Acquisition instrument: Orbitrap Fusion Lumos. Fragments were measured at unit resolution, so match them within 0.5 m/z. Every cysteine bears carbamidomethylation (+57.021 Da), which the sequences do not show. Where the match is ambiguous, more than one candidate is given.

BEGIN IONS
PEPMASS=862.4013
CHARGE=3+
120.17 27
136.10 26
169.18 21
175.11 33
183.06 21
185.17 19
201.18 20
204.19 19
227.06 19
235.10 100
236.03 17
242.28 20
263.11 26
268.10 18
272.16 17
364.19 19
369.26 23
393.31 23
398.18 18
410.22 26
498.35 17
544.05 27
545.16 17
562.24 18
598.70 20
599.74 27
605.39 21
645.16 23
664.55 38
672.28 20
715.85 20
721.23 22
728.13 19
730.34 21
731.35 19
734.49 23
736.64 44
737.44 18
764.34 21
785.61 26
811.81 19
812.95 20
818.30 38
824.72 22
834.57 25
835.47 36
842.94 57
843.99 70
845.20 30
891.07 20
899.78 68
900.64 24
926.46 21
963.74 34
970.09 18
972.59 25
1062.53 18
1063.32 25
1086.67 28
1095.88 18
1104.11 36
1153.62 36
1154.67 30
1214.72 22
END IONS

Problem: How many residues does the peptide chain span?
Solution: Number of residues: 21.

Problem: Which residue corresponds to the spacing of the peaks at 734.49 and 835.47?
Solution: Peak-to-peak difference 100.98; matches threonine (T), residue mass 101.05.

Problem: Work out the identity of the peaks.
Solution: 235.10 (a2); 899.78 (y15²⁺); 842.94 (y14²⁺); 664.55 (y11²⁺); 835.47 (y7); 963.74 (y16²⁺); 175.11 (y1); 1086.67 (y9); 120.17 (F immonium); 263.11 (b2); 785.61 (y13²⁺); 972.59 (y8); 734.49 (y6); 393.31 (y3); 1214.72 (y10); 721.23 (y12²⁺); 605.39 (y5); 926.46 (b15²⁺); 364.19 (b3); 1062.53 (y18-H3PO4²⁺); 562.24 (b5-H3PO4)

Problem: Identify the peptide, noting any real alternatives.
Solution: {"DFTS(+79.97)EQIDEILQNHTEIVFAR": 0.95}

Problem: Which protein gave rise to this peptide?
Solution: Sodium/potassium-transporting ATPase subunit alpha-3 (ATP1A3, P13637), residues 662 to 682.

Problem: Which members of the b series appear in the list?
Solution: b2, b3 and b15.

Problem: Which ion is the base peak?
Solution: The m/z 235.10 peak is a2, meaning the first 2 residues (DF), charge 1+, minus CO.

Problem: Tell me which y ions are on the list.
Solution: y1, y3, y5, y6, y7, y8, y9, y10, y11, y12, y13, y14, y15 and y16.